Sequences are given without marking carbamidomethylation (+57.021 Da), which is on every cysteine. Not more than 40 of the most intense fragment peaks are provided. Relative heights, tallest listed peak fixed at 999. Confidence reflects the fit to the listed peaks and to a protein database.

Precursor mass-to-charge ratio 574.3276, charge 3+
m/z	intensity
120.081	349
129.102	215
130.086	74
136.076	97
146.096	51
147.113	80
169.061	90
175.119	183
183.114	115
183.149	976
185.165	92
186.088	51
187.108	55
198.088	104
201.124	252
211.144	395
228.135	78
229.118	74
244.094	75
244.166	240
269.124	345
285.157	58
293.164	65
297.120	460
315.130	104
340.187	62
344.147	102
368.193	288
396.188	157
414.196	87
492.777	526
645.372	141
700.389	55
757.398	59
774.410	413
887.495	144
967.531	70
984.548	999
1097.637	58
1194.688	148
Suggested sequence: EGGAVIPIPIENEVKR (almost certain)
Modified residues: none
Share of listed intensity explained: 69%
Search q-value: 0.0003
Protein match: DNA gyrase subunit A (gyrA, Q73QZ8)
Protein positions: 8-23
Protein's organism: Treponema denticola
Neutral mass: 1719.961 Da
Assignments:
  175.119 y1+
  645.372 y5+
  774.410 y6+
  887.495 y7+
  984.548 y8+
  492.777 y8++
  1097.637 y9+
  1194.688 y10+
  244.094 b3+
  315.130 b4+
  414.196 b5+
  169.061 b2-H2O+
  297.120 b4-H2O+
  396.188 b5-H2O+
  183.149 int IP-CO
  186.088 int GGA
  201.124 int EV-CO
  211.144 int IP
  228.135 int GAV
  229.118 int EV
  285.157 int GGAV
  340.187 int PIE

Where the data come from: Derived from Treponema denticola ATCC 35405. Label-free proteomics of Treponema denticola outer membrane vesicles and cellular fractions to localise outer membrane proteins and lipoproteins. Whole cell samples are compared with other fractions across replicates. The sample was digested using trypsin. Acquired on Q Exactive with HCD.